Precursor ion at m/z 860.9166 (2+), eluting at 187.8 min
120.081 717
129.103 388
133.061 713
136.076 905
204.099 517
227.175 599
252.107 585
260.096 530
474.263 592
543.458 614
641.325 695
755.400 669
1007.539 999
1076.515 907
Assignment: LLTPSEIQDYLDEAN (0.60)
Observed mass: 1719.819 Da
What each peak is: [(133.06, "y1"), (136.08, "Y immonium"), (204.10, "y2"), (227.18, "b2")]

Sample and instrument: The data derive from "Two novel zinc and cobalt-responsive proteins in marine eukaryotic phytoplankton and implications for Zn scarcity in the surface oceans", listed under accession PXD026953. Sample conditions: organism: Thalassiosira pseudonana; strain: CCMP1335; material: whole cells; treatment: zinc added (no cobalt); time: log phase; medium: EDTA-buffered trace metal seawater medium. Peptides were produced with trypsin as the protease. Instrument used: Q Exactive.